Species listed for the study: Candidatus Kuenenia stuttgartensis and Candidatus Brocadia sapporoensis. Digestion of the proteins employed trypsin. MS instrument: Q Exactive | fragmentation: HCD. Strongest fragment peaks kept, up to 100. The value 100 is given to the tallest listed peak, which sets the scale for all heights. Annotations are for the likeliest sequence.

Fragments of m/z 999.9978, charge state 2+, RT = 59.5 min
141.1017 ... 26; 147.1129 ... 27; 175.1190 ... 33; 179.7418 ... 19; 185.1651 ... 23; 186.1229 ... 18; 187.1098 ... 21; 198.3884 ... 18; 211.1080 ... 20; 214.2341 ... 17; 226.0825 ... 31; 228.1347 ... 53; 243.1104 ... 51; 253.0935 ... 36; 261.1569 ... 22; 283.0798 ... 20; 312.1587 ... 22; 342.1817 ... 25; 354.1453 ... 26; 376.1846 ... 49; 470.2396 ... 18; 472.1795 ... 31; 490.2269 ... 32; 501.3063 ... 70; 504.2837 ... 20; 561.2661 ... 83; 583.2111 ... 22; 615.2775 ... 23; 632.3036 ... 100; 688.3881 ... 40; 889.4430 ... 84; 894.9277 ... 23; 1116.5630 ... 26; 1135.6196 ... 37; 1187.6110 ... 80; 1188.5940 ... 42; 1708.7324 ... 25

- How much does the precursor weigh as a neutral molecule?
  1997.981 Da, from (m/z − 1.00728) × 2.

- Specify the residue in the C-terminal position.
  The residue is lysine (K).

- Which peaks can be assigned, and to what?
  [(147.1129, "y1 +K"), (376.1846, "y3 +ND"), (490.2269, "y4 +N"), (561.2661, "y5 +A"), (632.3036, "y6 +A"), (889.4430, "y9 +GSI"), (1116.5630, "y11 +NI"), (1187.6110, "y12 +A"), (228.1347, "b2 +VQ"), (342.1817, "b3 +N"), (470.2396, "b4 +Q"), (615.2775, "y6-NH3"), (211.1080, "b2-NH3"), (243.1104, "int QN"), (472.1795, "int NQND")]

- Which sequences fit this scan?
  VQNQNDIANIGSIAANNDK (0.99)

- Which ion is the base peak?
  Ion: y6. m/z: 632.3036. Corresponds to the last 6 residues (AANNDK), charge 1+.